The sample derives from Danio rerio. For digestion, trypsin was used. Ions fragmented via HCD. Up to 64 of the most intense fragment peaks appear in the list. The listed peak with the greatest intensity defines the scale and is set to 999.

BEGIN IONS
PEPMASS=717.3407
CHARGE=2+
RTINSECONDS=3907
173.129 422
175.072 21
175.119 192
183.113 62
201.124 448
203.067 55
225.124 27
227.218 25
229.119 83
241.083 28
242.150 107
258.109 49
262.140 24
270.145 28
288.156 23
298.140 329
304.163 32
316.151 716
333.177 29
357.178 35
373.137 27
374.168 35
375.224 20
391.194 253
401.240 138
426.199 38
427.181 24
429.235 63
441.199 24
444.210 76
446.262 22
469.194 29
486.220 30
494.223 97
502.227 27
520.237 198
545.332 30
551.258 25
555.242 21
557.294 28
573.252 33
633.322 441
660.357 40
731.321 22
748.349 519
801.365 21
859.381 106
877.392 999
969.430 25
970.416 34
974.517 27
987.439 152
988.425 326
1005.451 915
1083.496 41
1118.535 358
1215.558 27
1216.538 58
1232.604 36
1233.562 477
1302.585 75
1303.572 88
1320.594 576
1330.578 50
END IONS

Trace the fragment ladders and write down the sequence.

Precursor at m/z 717.3407 and 2+, hence neutral mass 1432.667 Da.

Starting from water plus a proton (19.018), the y series reads from the C-terminus:
y1 175.119: +156.101 = R
y2 304.163: +129.044 = E
y3 391.194: +87.031 = S
y4 520.237: +129.043 = E
y5 633.322: +113.085 = L/I
y6 748.349: +115.027 = D
y7 877.392: +129.043 = E
y8 1005.451: +128.059 = Q
y9 1118.535: +113.084 = L/I
y10 1233.562: +115.027 = D
y11 1320.594: +87.032 = S
Remaining mass between the last y ion and MH+: 113.08 = L/I

b ions, from the N-terminus, starting at a proton (1.007):
b2 201.124: +200.117 = possibly L/I + S, or T + V
b3 316.151: +115.027 = D
b4 429.235: +113.084 = L/I
b5 557.294: +128.059 = Q
b7 801.365: +244.071 = possibly D + E, or M(+15.99) + P

Result: ISDLQEDLESER, 1432.668 Da (calculated). The steps do not tell L from I, so the letters chosen there are not shown by the ladders.

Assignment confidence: 99%
Explained peaks:
m/z 877.392: y7
m/z 1005.451: y8
m/z 316.151: b3
m/z 1320.594: y11
m/z 748.349: y6
m/z 1233.562: y10
m/z 201.124: b2
m/z 633.322: y5
m/z 173.129: a2
m/z 1118.535: y9
m/z 298.140: b3-H2O
m/z 988.425: y8-NH3
m/z 391.194: y3
m/z 520.237: y4
m/z 175.119: y1
m/z 987.439: y8-H2O
m/z 401.240: a4
m/z 242.150: LQ internal
m/z 859.381: y7-H2O
m/z 494.223: y8-H2O 2+
m/z 1303.572: y11-NH3
m/z 229.119: DL internal
m/z 444.210: SDLQ internal
m/z 1302.585: y11-H2O
m/z 429.235: b4
m/z 183.113: b2-H2O
m/z 1216.538: y10-NH3
m/z 203.067: SD internal
m/z 258.109: QE internal
m/z 357.178: DLQ internal
m/z 374.168: y3-NH3
m/z 304.163: y2
m/z 486.220: DLQE internal
m/z 557.294: b5
m/z 502.227: y4-H2O
m/z 373.137: QED internal
m/z 1215.558: y10-H2O
m/z 551.258: y9-NH3 2+
m/z 288.156: a3
m/z 731.321: y6-NH3
m/z 175.072: SD-CO internal
m/z 801.365: b7